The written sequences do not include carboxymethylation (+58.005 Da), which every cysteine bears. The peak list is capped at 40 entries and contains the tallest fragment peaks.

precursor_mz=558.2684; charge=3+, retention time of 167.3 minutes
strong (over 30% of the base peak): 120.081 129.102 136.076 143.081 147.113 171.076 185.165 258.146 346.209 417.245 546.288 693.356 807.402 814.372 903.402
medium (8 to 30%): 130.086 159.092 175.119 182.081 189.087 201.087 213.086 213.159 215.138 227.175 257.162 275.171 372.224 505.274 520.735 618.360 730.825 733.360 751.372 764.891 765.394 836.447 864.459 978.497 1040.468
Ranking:
  VIWAYHSEDAEAGPK (highly likely)
Calculated mass: 1671.7893 Da | Error: -3.5 ppm | Backbone bonds with an ion: 5 of 14
Fragment matches: a(2) = 185.17, y(1)-H2O = 129.10, y(1) = 147.11, immonium Y = 136.08, y(9) = 903.40, y(1)-NH3 = 130.09, immonium W = 159.09, b(2) = 213.16, y(10)^2 = 520.74, y(13)^2 = 730.83, y(4) = 372.22, y(10) = 1040.47
Apparently also in the isolation window: AATSRYTLNFEAAQK (3+, m/z 557.62): b(2) = 143.08, y(2) = 275.17, y(3) = 346.21, y(4) = 417.25, y(5) = 546.29, y(6) = 693.36, b(7) = 751.37, y(7) = 807.40, b(8) = 864.46, b(9) = 978.50

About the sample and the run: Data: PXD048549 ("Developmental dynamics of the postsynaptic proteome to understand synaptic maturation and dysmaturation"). Species in the dataset: Callithrix jacchus and Mus musculus. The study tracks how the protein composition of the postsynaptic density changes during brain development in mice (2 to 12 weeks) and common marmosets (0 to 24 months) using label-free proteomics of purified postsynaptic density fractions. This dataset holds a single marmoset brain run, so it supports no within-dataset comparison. The sample: health: normal; time: adult; extract: postsynaptic density fraction. The protease used was trypsin. Measured on Q Exactive HF-X (HCD).